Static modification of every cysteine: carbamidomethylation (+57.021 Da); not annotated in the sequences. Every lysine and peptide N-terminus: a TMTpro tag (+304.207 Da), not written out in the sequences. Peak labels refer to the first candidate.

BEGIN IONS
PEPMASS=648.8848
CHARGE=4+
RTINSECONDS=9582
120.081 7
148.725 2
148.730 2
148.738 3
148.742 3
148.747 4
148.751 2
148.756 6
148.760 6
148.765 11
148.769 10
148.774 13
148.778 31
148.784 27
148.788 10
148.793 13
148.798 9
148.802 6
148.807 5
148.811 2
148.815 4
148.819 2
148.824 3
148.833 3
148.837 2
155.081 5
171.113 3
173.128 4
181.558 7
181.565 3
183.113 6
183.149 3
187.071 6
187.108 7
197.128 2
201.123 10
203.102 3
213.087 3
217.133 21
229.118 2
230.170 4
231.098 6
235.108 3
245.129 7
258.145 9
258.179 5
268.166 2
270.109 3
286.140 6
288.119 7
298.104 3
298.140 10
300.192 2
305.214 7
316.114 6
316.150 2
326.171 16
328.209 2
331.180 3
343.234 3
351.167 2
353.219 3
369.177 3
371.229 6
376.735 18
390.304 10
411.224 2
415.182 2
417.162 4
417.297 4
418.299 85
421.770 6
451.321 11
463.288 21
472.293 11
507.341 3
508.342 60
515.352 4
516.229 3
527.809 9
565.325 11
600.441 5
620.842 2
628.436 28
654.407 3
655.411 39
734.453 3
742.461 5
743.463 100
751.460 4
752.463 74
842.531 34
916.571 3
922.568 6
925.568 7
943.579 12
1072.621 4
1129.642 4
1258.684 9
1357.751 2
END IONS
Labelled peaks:
ion	m/z
y1+	451.32
y2+	508.34
y3+	655.41
y3++	328.21
y4+	752.46
y4++	376.74
y6+	922.57
b1+	418.30
b2+	515.35
b3+	628.44
b4+	743.46
b5+	842.53
b6+	943.58
b7+	1072.62
b8+	1129.64
b9+	1258.68
b10+	1357.75
y4-H2O+	734.45
b6-H2O+	925.57
a1+	390.30
a3+	600.44
int. LG	171.11
int. VT-CO	173.13
int. VT-H2O	183.11
int. EG	187.07
int. VT	201.12
int. TE-CO	203.10
int. TE-H2O	213.09
int. PF-CO	217.13
int. ID	229.12
int. TE	231.10
int. PF	245.13
int. SLG	258.15
int. GLP	268.17
int. TEG-H2O	270.11
int. GEV	286.14
int. TEG	288.12
int. EGE-H2O	298.10
int. DVT-H2O	298.14
int. VIS	300.19
int. EGE	316.11
int. DVT	316.15
int. PID	326.17
int. ISLG	371.23
int. EGEV	415.18
int. TEGE	417.16
immonium F	120.08
cleaved tag	305.21
Candidates:
1. LPIDVTEGEVISLGLPFGK | very high, 99%
Mods: only the fixed ones
Molecular formula: C108[13C]14H200N22[15N]4O34
Calculated monoisotopic mass: 2591.5071 Da
Mass error: +1.1 ppm
Intensity explained: 68%
Bond coverage: 15 of 18
Species: Homo sapiens

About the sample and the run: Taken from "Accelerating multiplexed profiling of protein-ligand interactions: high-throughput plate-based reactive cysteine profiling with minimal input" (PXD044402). Species of origin: Homo sapiens. Sample details: strain: HEK293T; material: cell lysate; extract: DBIA-labelled cysteine peptides, streptavidin enrichment. Protease for the digest: trypsin. Measured on Orbitrap Eclipse (HCD).